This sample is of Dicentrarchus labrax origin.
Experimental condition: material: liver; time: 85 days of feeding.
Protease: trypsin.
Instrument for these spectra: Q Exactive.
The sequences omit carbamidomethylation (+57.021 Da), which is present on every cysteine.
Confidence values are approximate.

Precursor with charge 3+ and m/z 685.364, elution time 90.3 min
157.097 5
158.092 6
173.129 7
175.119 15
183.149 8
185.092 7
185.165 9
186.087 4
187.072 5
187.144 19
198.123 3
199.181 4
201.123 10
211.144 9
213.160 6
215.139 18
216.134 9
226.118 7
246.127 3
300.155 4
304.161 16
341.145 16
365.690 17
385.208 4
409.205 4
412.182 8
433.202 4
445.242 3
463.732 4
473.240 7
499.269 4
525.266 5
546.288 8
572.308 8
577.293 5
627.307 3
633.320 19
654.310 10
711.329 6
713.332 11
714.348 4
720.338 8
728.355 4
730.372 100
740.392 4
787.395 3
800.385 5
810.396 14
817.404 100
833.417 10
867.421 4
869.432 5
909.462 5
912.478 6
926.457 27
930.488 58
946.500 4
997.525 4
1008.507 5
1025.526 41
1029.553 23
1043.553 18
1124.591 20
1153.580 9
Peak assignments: 175.119 y1 +R, 304.161 y2 +E, 433.202 y3 +E, 546.288 y4 +L, 633.320 y5 +S, 730.372 y6 +P, 365.690 y6^2, 817.404 y7 +S, 409.205 y7^2, 930.488 y8 +L, 1029.553 y9 +V, 216.134 b2 +SK, 157.097 b3^2 +P, 627.307 b6 +QDA, 740.392 b7 +L, 869.432 b8 +E, 926.457 b9 +G, 463.732 b9^2, 1025.526 b10 +V, 1124.591 b11 +V, 158.092 y1-NH3, 800.385 y7-NH3, 912.478 y8-H2O, 198.123 b2-H2O, 1008.507 b10-NH3, 997.525 a10, 173.129 internal LS-CO, 185.092 internal SP, 185.165 internal VL-CO, 187.072 internal DA, 201.123 internal LS, 213.160 internal VL, 226.118 internal PQ, 300.155 internal DAL, 341.145 internal PQD, 385.208 internal EGVV, 412.182 internal PQDA, 525.266 internal PQDAL, 654.310 internal PQDALE
Sequence: SKPQDALEGVVLSPSLEER (confident)
PTMs: none | Theoretical neutral mass: 2053.0691 Da | Matched intensity: 76% | Bond coverage: 15 of 18 | Organism: Dicentrarchus labrax | Measured neutral mass: 2053.070 Da | Order not fixed by the main ion series: S1-K2, Q4-A6